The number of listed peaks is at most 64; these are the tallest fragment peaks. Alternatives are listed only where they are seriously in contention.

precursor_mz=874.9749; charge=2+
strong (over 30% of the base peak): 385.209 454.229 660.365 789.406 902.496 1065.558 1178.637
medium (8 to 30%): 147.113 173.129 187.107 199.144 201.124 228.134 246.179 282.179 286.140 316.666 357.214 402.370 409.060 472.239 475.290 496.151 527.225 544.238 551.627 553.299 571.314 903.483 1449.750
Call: VSIGDVIYIEANTGAVK - near certain
Mods: none | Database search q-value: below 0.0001 | Observed mass: 1747.935 Da
Matched peaks: 147.11 is y1, 173.13 is SI-28 internal, 187.11 is b2, 201.12 is SI internal, 228.13 is GAV internal, 246.18 is y2, 282.18 is b3-18, 286.14 is IGD internal, 357.21 is b4, 385.21 is IGDV internal, 454.23 is b5-18, 472.24 is b5, 475.29 is y5, 553.30 is b6-18, 571.31 is b6, 660.37 is y7, 789.41 is y8, 902.50 is y9, 1065.56 is y10, 1178.64 is y11, 1449.75 is y14

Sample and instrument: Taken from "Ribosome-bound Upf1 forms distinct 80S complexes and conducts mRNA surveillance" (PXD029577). The sample was prepared from Saccharomyces cerevisiae. Digestion enzyme: trypsin.